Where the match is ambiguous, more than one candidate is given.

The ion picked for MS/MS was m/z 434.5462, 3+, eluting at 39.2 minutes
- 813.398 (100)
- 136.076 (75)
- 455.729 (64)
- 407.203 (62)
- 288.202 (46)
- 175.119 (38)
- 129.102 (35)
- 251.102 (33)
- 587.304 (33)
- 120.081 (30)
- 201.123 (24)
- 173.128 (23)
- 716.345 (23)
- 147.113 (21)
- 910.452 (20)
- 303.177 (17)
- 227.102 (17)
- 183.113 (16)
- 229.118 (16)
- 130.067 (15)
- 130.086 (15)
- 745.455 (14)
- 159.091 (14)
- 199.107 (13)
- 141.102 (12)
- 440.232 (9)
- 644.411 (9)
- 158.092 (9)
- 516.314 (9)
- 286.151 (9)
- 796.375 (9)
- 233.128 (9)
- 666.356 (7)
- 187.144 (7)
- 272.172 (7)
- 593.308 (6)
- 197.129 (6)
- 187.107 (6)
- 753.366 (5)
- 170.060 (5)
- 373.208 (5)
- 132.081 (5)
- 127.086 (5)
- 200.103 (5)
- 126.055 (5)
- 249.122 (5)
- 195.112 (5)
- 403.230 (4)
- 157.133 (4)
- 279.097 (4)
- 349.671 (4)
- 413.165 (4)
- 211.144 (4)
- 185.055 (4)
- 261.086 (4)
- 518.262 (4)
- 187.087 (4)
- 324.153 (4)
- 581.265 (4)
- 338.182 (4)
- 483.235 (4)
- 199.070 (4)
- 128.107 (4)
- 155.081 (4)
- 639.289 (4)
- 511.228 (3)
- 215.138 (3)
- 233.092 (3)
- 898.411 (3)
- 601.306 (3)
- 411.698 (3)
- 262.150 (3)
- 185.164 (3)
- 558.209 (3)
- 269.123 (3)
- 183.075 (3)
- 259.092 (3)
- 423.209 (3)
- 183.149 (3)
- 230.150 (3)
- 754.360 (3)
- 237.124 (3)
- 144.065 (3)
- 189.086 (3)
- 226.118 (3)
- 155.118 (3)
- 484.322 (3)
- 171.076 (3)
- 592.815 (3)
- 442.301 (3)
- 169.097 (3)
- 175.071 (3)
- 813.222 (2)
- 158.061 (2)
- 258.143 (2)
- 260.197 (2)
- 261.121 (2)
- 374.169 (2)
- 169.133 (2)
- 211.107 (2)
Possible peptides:
#1 IDYPPEFHQR | 99%
PTMs: none
Molecular formula: C60H84N16O17
Cleavages seen: 8 of 9
Protein match: YTH domain-containing protein 1 (Ythdc1, E9Q5K9)
Organism: Mus musculus
Precursor neutral mass: 1300.617 Da
Residues whose order the peaks leave open: I1-D2
Labelled peaks: 813.40 [y6]; 136.08 [imm. Y]; 455.73 [y7²⁺]; 407.20 [y6²⁺]; 175.12 [y1]; 251.10 [DY-CO internal]; 587.30 [y4]; 120.08 [imm. F]; 201.12 [a2]; 716.35 [y5]; 910.45 [y7]; 303.18 [y2]; 227.10 [PE internal]; 229.12 [b2]; 199.11 [PE-CO internal]; 440.23 [y3]; 158.09 [y1-NH3]; 286.15 [y2-NH3]; 796.38 [y6-NH3]; 233.13 [YP-CO internal]; 195.11 [PP internal]; 279.10 [DY internal]; 349.67 [y5-H2O²⁺]; 324.15 [PPE internal]; 639.29 [PEFHQ internal]; 511.23 [PEFH internal]; 423.21 [y3-NH3]; 261.12 [YP internal]; 374.17 [b3-H2O]; 211.11 [b2-H2O]

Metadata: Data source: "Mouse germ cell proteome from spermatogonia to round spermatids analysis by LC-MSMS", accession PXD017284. Derived from Mus musculus. Sample conditions: material: male germ cells; time: round spermatids; fraction: fraction 1. Proteolysis: trypsin. Fragmentation by HCD; spectra measured on Q Exactive HF.